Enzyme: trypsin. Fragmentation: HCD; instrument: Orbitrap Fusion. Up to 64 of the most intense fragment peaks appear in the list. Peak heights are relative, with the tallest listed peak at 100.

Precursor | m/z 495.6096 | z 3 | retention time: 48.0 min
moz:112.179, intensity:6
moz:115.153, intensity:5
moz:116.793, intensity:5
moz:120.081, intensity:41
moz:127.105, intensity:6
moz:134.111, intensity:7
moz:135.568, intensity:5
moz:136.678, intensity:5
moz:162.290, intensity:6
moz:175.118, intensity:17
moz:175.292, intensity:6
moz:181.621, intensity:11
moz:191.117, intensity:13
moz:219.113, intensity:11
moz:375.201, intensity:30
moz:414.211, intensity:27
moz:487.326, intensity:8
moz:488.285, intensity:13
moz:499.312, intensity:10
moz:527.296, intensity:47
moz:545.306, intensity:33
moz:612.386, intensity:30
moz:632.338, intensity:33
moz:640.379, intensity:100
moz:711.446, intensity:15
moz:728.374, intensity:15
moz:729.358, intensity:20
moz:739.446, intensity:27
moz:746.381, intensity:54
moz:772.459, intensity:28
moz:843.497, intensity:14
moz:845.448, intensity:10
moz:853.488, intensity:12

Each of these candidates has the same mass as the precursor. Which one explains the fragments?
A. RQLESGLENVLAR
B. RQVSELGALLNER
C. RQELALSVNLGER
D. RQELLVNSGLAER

D, that is, RQELLVNSGLAER.

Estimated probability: 99%
Fragment ions: b5 (640.379), y7 (746.381), b4 (527.296), y6 (632.338), y5 (545.306), a5 (612.386), y3 (375.201), b6 (739.446), b3 (414.211), y7-NH3 (729.358), y1 (175.118), y7-H2O (728.374), y4 (488.285), b7 (853.488), y8 (845.448)